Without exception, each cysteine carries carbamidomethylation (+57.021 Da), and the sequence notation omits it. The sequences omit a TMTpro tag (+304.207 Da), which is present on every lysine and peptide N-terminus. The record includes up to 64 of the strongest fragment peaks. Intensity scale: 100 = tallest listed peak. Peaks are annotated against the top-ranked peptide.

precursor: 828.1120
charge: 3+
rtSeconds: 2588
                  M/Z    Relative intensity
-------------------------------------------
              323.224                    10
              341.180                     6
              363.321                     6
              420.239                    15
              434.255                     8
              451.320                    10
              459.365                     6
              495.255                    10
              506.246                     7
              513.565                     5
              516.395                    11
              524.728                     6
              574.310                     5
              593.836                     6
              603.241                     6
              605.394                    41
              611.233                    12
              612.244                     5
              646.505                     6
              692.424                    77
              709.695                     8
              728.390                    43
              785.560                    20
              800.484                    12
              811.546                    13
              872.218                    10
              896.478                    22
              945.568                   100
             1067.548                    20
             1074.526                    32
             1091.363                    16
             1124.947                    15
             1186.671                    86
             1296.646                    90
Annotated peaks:
  341.180 internal SPGV
  420.239 b1
  451.320 y1
  495.255 internal PGSPGV
  574.310 b3
  593.836 y10 2+
  605.394 y3
  692.424 y4
  728.390 b5
  896.478 b7
  945.568 y7
  1067.548 b9
  1186.671 y10
  1296.646 b12
Proposed peptides:
- DGPPGPAGNTGAPGSPGVSGPK: strong
Modifications: only the fixed ones
Chemical formula: C95[13C]14H174N26[15N]4O35
Precursor error: +1.3 ppm
Backbone bonds with an ion: 10 of 21
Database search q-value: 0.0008
From protein: Collagen alpha-1(III) chain (COL3A1, P02461)
Location: 902-923
Taxon: Homo sapiens
Observed mass: 2481.314 Da
Order taken from the database: G2-P3, P4-G5, P6-A7, G8-N9, T10-A12, P13-S15, P16-V18, G20-P21

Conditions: Sample origin: Homo sapiens. The sample: run type: fraction series; extract: whole proteome (no phospho-enrichment); tmt channels: vehicle (DMSO) or ALK inhibitor (AL1), monoculture or coculture with fibroblasts, 4 replicates each; fraction: 11. Proteins were cut into peptides with trypsin. Run on Q Exactive.